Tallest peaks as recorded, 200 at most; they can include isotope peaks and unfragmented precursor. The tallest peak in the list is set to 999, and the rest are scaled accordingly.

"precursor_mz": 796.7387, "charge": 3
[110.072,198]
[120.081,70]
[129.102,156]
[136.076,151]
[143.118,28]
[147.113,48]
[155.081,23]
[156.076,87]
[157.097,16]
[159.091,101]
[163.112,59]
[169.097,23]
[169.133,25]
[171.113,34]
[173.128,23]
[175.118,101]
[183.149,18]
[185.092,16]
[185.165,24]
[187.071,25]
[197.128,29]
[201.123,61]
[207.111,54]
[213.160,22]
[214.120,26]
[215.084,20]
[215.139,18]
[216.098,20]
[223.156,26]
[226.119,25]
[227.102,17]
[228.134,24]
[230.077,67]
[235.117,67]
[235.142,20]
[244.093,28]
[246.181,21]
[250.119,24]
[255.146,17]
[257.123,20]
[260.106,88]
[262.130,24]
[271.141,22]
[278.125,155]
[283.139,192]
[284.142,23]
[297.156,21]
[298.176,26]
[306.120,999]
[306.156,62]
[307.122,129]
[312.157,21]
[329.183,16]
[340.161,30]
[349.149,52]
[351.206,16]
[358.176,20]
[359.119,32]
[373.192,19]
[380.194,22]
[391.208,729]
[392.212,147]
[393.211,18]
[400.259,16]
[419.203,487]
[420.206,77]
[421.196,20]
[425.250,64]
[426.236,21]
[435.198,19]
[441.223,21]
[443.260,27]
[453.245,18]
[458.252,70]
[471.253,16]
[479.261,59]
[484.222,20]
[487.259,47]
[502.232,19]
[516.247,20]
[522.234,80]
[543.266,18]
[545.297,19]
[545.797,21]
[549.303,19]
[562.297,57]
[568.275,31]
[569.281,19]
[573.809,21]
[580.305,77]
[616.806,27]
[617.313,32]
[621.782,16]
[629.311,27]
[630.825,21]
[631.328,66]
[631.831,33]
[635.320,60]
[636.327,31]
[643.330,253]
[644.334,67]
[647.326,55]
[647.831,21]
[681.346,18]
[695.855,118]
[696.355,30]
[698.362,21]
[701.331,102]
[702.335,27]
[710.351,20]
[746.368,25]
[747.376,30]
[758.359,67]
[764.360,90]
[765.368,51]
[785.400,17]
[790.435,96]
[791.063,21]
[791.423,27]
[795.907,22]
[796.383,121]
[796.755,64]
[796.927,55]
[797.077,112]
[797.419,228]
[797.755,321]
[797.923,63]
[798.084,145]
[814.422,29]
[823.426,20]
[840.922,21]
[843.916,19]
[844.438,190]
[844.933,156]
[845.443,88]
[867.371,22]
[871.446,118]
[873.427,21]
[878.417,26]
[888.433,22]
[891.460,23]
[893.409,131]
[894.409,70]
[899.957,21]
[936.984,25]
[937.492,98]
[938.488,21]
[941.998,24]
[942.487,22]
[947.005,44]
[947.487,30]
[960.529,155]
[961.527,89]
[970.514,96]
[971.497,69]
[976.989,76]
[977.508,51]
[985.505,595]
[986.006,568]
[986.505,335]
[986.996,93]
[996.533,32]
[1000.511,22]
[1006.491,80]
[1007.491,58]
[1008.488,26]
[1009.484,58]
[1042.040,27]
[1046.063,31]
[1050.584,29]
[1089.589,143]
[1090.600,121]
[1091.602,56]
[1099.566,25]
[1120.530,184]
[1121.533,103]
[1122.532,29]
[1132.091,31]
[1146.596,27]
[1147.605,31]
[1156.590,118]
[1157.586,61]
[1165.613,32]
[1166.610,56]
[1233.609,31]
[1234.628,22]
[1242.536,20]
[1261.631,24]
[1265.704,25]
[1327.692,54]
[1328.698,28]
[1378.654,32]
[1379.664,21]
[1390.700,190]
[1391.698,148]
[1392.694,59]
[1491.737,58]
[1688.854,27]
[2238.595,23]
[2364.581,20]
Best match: (pyro)-QGHIPGQPVTPHWVLDGQPWR
Assignment confidence: 0.99
Chemical formula: C111H158N32O28
Monoisotopic mass: 2387.1923 Da
Explained intensity: 54%
Backbone bonds with an ion: 14 of 20
Protein match: Disintegrin and metalloproteinase domain-containing protein 33 (ADAM33, Q9BZ11)
Residues the ladder does not order: Q1-H3, G6-Q7, P8-V9, G17-Q18, P19-W20
Explained peaks: immonium H = 110.072; int(PG) = 155.081; immonium W = 159.091; int(PV-CO) = 169.133; int(VT-CO) = 173.128; y1 = 175.118; int(VL-CO) = 185.165; int(PV) = 197.128; int(VT) = 201.123; int(VL) = 213.160; int(QP) = 226.119; int(PH) = 235.117; b5-NH3²⁺ = 250.119; a3 = 278.125; int(PGQ) = 283.139; int(PW) = 284.142; int(PVT) = 298.176; b3 = 306.120; b3 M+1 = 307.122; int(PGQP) = 380.194; a4 = 391.208; a4 M+1 = 392.212; b4 = 419.203; b4 M+1 = 420.206; int(PHW) = 421.196; int(QPVT) = 426.236; y3-NH3 = 441.223; y3 = 458.252; int(PGQPV) = 479.261; b5 = 516.247; int(PGQPVT) = 580.305; b12²⁺ = 616.806; b12²⁺ M+1 = 617.313; y5 = 643.330; y5 M+1 = 644.334; y10²⁺ = 647.326; y10²⁺ M+1 = 647.831; y11²⁺ = 695.855; y11²⁺ M+1 = 696.355; b7 = 701.331; b7 M+1 = 702.335; y12²⁺ = 746.368; y6 = 758.359; prec-NH3³⁺ = 791.063; y14²⁺ = 844.438; y14²⁺ M+1 = 844.933; y7 = 871.446; b16²⁺ = 873.427; y15-NH3²⁺ = 899.957; y16²⁺ = 936.984; y8 = 970.514; y17-NH3²⁺ = 976.989; y17²⁺ = 985.505; y17²⁺ M+1 = 986.006; y17²⁺ M+2 = 986.505; y18²⁺ = 1042.040; y9 = 1156.590; y9 M+1 = 1157.586; y11 = 1390.700; y11 M+1 = 1391.698; y11 M+2 = 1392.694; y12 = 1491.737

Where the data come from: The material is from Homo sapiens. Ion dissociation was performed by HCD.